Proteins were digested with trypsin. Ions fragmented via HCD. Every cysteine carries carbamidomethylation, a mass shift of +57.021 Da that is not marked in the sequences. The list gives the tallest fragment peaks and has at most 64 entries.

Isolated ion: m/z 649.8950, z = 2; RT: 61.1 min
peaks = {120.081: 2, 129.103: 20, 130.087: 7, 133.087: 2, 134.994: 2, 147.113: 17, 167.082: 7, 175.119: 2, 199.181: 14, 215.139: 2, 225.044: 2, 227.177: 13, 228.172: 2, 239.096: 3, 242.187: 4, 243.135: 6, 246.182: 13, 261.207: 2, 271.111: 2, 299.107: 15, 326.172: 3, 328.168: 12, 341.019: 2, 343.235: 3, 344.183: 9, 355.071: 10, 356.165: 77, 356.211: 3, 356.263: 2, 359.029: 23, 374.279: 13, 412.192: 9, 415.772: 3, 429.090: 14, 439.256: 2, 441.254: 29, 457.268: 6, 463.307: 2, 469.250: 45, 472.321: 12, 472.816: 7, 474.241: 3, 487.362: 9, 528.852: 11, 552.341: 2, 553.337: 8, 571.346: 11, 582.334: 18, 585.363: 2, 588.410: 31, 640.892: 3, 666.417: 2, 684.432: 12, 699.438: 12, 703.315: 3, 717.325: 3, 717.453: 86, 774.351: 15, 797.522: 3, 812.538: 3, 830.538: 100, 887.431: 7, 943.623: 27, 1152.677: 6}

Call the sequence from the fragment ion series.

With m/z 649.8950 and charge 2+, the precursor has a neutral mass of 1297.775 Da.

Series: y; read from: C-terminus; start: water plus a proton (19.018):
y1 147.113: +128.095 = K
y2 246.182: +99.069 = V
y3 374.279: +128.097 = K
y4 487.362: +113.083 = L/I
y5 588.410: +101.048 = T
y6 717.453: +129.043 = E
y7 830.538: +113.085 = L/I
y8 943.623: +113.085 = L/I
From the last y ion to the whole peptide (MH+): 355.16 = an open gap

Reading the b ions from the N-terminus, with a proton (1.007) as the start:
b? 356.165: +355.158 = an open gap
b? 469.250: +113.085 = L/I
b? 582.334: +113.084 = L/I
b? 1152.677: +570.343 = an open gap
From the end of the b ladder to the whole peptide (MH+, less water): 128.10 = K

Result: <355.158>LLETLKVK, incomplete where a mass is shown. Each L may be isoleucine.

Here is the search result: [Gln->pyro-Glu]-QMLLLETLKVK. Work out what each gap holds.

Gap 355.158 -> [Gln->pyro-Glu]-QML (355.157)
Whole peptide: calculated 1297.768 Da, measured 1297.775.

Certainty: very high, 99%
Interpreted peaks: 129.10 = y1-H2O | 130.09 = y1-NH3 | 147.11 = y1 | 199.18 = LL-CO internal | 215.14 = TL internal | 227.18 = LL internal | 228.17 = y2-H2O | 242.19 = LK internal | 243.14 = LE internal | 246.18 = y2 | 326.17 = LET-H2O internal | 328.17 = a3 | 343.24 = TLK internal | 344.18 = LET internal | 356.17 = b3 | 374.28 = y3 | 415.77 = y7 2+ | 441.25 = a4 | 457.27 = LLET internal | 463.31 = y8-H2O 2+ | 469.25 = b4 | 487.36 = y4 | 528.85 = y9 2+ | 582.33 = b5 | 588.41 = y5 | 640.89 = precursor-H2O 2+ | 699.44 = y6-H2O | 717.45 = y6 | 830.54 = y7 | 943.62 = y8 | 1152.68 = b10